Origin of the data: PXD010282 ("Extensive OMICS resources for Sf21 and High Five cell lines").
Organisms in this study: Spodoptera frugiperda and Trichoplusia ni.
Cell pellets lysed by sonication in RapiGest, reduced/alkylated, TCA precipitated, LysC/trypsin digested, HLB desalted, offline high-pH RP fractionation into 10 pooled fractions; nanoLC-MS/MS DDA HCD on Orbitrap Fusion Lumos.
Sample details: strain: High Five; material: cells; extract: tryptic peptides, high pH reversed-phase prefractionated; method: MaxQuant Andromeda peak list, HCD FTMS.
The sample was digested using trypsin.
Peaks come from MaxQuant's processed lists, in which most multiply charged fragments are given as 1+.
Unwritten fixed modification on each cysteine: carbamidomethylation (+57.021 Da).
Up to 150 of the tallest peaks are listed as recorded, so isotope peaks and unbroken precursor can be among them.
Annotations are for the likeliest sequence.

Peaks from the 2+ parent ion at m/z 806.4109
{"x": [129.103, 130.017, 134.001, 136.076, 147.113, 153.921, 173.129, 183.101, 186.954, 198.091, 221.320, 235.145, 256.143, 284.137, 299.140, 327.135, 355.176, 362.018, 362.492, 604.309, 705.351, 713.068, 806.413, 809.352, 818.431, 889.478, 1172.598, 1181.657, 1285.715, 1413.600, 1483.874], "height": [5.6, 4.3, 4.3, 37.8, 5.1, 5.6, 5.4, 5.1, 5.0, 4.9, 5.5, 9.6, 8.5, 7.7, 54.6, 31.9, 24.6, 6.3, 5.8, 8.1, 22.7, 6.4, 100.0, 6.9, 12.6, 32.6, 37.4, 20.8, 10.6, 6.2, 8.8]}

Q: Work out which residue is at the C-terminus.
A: Lysine, i.e. K.

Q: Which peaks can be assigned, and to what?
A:
| m/z | ion |
|---|---|
| 129.103 | y1-H2O |
| 136.076 | immonium Y |
| 147.113 | y1 |
| 256.143 | int(PW-CO) |
| 284.137 | int(PW) |
| 299.140 | a2 |
| 327.135 | b2 |
| 355.176 | int(PWA) |
| 604.309 | y6 |
| 705.351 | y7 |
| 806.413 | p++ |
| 818.431 | y8 |
| 889.478 | y9 |
| 1172.598 | y11 |
| 1285.715 | y12 |

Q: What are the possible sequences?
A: YYLPWAITTGNNAK
Confidence: firm, 99%